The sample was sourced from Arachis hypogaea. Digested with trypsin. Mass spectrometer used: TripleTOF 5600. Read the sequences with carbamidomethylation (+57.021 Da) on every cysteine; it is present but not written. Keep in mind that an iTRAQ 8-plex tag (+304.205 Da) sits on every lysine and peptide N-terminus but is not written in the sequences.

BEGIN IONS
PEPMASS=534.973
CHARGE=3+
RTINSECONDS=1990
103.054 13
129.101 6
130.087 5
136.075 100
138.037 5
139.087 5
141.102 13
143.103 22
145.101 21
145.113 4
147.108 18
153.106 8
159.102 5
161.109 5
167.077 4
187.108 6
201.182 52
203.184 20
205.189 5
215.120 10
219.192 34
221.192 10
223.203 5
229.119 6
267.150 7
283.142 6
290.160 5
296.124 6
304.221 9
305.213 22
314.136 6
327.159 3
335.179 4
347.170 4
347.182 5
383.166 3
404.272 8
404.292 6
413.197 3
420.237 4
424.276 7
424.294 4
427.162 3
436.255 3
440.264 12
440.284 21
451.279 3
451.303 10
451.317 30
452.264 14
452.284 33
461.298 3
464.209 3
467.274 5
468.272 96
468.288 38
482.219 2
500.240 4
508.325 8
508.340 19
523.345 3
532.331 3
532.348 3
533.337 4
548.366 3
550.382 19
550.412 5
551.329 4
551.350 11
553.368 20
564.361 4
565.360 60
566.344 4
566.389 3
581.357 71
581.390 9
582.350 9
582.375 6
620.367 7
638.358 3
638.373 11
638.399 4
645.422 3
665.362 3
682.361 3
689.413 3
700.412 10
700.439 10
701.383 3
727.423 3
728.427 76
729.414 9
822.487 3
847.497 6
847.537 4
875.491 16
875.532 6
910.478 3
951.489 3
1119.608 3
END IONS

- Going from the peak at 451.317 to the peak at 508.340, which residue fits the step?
  Gap: 57.023 | Match: glycine (G) | Residue mass: 57.021

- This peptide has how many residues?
  A total of 8 residues.

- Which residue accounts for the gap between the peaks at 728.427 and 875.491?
  A difference of 147.064 is observed; it matches phenylalanine (F), residue mass 147.068.

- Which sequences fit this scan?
  YIFFYGGK
Assignment confidence: almost certain, 99%

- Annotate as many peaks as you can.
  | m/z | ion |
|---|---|
| 136.075 | imm(Y) |
| 468.272 | b1 |
| 728.427 | b3 |
| 581.357 | b2 |
| 565.360 | y3 |
| 451.317 | y1 |
| 305.213 | cleaved tag |
| 440.284 | a1 |
| 553.368 | a2 |
| 508.340 | y2 |
| 875.491 | b4 |
| 700.439 | a3 |
| 847.497 | a4 |

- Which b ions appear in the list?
  b1, b2, b3 and b4.